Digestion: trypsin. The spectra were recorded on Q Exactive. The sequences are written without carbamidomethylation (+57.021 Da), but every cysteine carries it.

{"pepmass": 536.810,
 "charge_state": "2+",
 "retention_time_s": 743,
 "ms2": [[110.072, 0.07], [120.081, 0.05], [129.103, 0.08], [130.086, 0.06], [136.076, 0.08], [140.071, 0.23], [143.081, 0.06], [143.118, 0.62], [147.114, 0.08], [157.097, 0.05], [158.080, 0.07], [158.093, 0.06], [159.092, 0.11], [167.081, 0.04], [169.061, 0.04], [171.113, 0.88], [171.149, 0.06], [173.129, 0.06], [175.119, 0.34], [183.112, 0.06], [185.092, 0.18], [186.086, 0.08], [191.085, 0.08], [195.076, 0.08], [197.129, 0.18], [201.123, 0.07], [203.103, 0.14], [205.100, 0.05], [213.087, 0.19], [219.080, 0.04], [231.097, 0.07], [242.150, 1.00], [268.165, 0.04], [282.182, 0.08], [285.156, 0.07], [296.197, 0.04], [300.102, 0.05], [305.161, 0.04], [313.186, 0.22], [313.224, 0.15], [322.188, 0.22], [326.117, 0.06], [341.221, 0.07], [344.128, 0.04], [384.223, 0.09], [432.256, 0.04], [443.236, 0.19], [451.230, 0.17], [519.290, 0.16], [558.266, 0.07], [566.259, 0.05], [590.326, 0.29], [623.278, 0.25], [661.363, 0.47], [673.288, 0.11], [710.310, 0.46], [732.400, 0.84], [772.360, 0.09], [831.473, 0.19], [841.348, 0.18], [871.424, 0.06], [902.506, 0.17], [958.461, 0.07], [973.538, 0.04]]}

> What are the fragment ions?
175.119 y1 +R; 432.256 y4 +SVA; 519.290 y5 +S; 590.326 y6 +A; 661.363 y7 +A; 732.400 y8 +A; 831.473 y9 +V; 902.506 y10 +A; 973.538 y11 +A; 171.113 b2 +VA; 242.150 b3 +A; 341.221 b4 +V; 158.093 y1-NH3; 143.118 a2; 313.224 a4; 143.081 internal AA; 313.186 internal AAVA

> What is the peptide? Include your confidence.
VAAVAAASSVAR
Posterior probability: 99%
Apparently also in the isolation window: ETMSGDEFR, 2+, precursor 536.22. Ions: 231.097 b2; 322.188 y2; 451.230 y3; 566.259 y4; 623.278 y5; 710.310 y6; 841.348 y7